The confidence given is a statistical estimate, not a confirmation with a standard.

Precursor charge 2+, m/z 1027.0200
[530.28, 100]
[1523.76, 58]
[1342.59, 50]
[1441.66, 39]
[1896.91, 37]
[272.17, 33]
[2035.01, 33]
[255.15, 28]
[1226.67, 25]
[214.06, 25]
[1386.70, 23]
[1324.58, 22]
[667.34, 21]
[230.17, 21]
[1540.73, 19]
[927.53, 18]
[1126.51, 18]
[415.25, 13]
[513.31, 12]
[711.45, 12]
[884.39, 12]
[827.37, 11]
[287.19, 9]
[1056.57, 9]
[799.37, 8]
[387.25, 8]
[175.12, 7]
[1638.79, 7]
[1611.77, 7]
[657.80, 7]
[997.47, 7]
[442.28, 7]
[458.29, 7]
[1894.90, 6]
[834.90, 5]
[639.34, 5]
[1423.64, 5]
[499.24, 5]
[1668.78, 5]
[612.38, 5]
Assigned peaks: y1 at 175.12 | y2 at 272.17 | y4 at 442.28 | y5 at 513.31 | y6 at 612.38 | y7 at 711.45 | y9 at 927.53 | y10 at 1056.57 | y12 at 1226.67 | y13 at 1386.70 | y14 at 1523.76 | y15 at 1638.79 | b1 at 287.19 | b2 at 415.25 | b3 at 530.28 | b4 at 667.34 | b5 at 827.37 | b6 at 884.39 | b7 at 997.47 | b8 at 1126.51 | b10 at 1342.59 | b11 at 1441.66 | b12 at 1540.73 | b13 at 1611.77 | b14 at 1668.78 | b14^2 at 834.90 | y2-NH3 at 255.15 | b10-H2O at 1324.58 | b11-H2O at 1423.64 | a2 at 387.25 | a4 at 639.34 | a5 at 799.37 | tag ion at 230.17
ID: [TMT6plex]-GQDHC[Carbamidomethyl]GIESEVVAGIPR
How sure: 99%
Calculated mass: 2052.0261 Da | Precursor mass error: -0.3 ppm | Explained intensity: 84% | Cleavages seen: 15 of 16 | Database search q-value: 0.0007 | From protein: Cathepsin B (CTSB, P07858) | Residues: 315-331 | Protein's organism: Homo sapiens | Observed mass: 2052.025 Da | Order not fixed by the main ion series: S9-E10

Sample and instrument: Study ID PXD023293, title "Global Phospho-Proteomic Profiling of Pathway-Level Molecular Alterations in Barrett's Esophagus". The specimen is from Homo sapiens. Conditions of this sample: material: esophageal biopsy; multiplexed: Barrett's esophagus, paired adjacent normal and non-Barrett's control biopsies. Digestion protease: trypsin. Which instrument? Q Exactive HF-X. Where isotope peaks gave a fragment's charge, it was converted to its singly charged m/z.